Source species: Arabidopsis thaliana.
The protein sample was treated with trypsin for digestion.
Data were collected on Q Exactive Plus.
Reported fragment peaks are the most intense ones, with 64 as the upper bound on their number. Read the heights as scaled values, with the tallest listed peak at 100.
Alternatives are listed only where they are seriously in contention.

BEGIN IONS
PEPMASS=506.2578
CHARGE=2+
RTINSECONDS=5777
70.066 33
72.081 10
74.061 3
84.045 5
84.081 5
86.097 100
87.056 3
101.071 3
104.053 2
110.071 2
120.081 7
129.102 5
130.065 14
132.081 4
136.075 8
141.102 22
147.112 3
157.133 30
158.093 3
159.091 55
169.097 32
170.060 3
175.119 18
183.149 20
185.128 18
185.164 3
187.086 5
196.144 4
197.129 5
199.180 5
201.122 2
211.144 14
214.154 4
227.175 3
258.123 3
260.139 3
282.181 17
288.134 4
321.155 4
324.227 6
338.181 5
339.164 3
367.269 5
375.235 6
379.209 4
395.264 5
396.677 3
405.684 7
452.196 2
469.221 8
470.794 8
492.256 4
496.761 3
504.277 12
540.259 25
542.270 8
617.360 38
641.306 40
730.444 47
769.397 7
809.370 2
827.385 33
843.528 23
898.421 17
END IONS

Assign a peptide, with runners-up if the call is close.
LAWTAMYR
How sure: 99%

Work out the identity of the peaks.
175.119 (y1 +R) | 338.181 (y2 +Y) | 469.221 (y3 +M) | 540.259 (y4 +A) | 641.306 (y5 +T) | 321.155 (y5^2) | 827.385 (y6 +W) | 898.421 (y7 +A) | 185.128 (b2 +LA) | 158.093 (y1-17) | 452.196 (y3-17) | 809.370 (y6-18) | 405.684 (y6-17^2) | 157.133 (a2) | 258.123 (int. AW) | 260.139 (int. WT-28) | 288.134 (int. WT) | 74.061 (Imm-T) | 86.097 (Imm-L/I) | 104.053 (Imm-M) | 136.075 (Imm-Y) | 159.091 (Imm-W)
Looks chimeric with: APIIIELSR (2+), giving 169.097 (b2) | 282.181 (b3) | 375.235 (y3) | 395.264 (b4) | 504.277 (y4) | 617.360 (y5) | 730.444 (y6) | 843.528 (y7)